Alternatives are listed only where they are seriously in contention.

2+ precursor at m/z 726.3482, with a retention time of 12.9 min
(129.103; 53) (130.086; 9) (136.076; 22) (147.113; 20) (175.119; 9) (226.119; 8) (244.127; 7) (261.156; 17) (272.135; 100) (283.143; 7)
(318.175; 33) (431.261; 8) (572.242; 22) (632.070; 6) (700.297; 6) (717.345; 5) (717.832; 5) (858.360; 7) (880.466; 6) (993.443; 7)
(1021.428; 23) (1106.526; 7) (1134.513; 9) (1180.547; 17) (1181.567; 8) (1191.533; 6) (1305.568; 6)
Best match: RN[+0.9840]GQDQGTYLGNK
Confidence in the match: 0.99
Alternative assignments: none
Modifications: deamidation on N2 | Molecular formula: C59H94N20O23 | Mass error: +1.2 ppm | Bond coverage: 8 of 12 | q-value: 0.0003 | Organism: Myxococcus xanthus | Residues the ladder does not order: R1-N2, G3-D5, G7-T8
Fragment matches: y1-H2O = 129.103, y1-NH3 = 130.086, immonium Y = 136.076, y1 = 147.113, y2-NH3 = 244.127, y2 = 261.156, b2 = 272.135, y3 = 318.175, y4 = 431.261, b5 = 572.242, b6 = 700.297, parent-H2O^2 = 717.345, parent-NH3^2 = 717.832, b8 = 858.360, y8 = 880.466, b9 = 1021.428, y10-NH3 = 1106.526, b10 = 1134.513, y11 = 1180.547, b11 = 1191.533, b12 = 1305.568

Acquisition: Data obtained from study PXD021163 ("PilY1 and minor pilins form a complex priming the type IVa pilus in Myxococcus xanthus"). Species sampled: Myxococcus xanthus DK 1622. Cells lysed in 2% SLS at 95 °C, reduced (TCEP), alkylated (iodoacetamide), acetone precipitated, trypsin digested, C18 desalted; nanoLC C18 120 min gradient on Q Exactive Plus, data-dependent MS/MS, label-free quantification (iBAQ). Sample details: strain: DK1622 derivative. Digest: trypsin.